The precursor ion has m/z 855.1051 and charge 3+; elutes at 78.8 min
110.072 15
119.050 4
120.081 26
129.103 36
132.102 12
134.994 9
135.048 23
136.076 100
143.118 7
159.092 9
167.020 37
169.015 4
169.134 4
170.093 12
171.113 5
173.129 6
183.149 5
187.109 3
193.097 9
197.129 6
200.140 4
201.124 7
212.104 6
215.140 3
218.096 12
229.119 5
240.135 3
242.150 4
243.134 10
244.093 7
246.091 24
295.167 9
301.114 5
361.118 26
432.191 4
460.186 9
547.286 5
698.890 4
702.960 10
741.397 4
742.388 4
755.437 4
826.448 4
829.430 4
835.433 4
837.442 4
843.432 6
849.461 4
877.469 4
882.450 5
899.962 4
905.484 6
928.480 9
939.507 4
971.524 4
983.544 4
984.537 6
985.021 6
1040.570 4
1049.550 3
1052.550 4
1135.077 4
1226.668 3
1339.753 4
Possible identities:
1) NMDVPNIKRNDFQLIGIQDGYL (fairly confident)
Molecular formula: C113H179N31O35S | Precursor error: +1.3 ppm | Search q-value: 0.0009 | Order not shown by the fragments: N1-M2, P5-L14, Q18-G20
Annotation:
132.102,y1+
295.167,y2+
246.091,b2+
361.118,b3+
460.186,b4+
843.432,b14++
899.962,b15++
928.480,b16++
985.021,b17++
1135.077,b20++
218.096,a2+
432.191,a4+
143.118,internal IG-CO
169.134,internal VP-CO
171.113,internal IG
197.129,internal VP
212.104,internal PN
242.150,internal QL
244.093,internal QD
301.114,internal QDG
120.081,Imm-F
136.076,Imm-Y

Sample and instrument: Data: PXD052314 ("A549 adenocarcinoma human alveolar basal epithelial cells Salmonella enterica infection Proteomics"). Species in the dataset: Escherichia coli and Homo sapiens. Conditions of this sample: strain: A549; material: cells. The analysis was done without digesting the sample with a protease. MS instrument: Orbitrap Exploris 480 | fragmentation: HCD.